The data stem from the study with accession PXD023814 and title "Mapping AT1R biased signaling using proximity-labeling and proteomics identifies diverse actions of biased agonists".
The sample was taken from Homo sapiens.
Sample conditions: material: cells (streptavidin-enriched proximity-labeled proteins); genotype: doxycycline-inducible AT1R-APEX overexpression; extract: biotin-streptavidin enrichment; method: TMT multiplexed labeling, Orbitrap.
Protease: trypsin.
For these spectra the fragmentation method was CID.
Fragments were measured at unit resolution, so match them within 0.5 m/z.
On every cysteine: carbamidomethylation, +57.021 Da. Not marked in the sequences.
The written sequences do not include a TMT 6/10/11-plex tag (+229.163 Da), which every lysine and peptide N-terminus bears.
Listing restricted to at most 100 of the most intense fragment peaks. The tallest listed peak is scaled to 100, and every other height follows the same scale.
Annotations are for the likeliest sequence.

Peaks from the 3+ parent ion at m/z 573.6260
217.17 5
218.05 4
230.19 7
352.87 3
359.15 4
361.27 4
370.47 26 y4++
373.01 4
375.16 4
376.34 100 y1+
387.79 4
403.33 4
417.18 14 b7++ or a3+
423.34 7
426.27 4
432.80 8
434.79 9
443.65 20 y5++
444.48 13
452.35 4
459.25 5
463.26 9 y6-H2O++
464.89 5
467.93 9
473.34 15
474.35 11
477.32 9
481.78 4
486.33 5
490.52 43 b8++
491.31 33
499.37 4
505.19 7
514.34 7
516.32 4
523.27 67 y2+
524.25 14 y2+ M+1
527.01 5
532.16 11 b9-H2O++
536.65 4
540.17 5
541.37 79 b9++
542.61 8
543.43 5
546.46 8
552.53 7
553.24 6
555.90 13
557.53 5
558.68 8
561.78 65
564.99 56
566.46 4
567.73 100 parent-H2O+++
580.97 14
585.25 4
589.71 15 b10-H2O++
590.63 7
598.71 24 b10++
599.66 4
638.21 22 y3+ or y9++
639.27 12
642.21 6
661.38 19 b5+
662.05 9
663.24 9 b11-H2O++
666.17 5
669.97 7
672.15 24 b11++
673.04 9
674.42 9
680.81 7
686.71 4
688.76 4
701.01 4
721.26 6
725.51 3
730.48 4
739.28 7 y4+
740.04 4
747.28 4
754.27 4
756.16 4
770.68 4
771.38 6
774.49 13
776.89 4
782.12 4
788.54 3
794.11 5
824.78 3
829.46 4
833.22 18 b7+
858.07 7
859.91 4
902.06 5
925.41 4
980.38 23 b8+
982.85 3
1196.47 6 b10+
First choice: SAGTDDGFTDFK
Confidence: 99%
Modifications: only the fixed ones
Calculated mass: 1717.8565 Da
Precursor error: -0.2 ppm
Bond coverage: 6 of 11
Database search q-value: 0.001
Source protein: Synergin gamma (SYNRG, Q9UMZ2)
Protein's organism: Homo sapiens
Precursor neutral mass: 1717.856 Da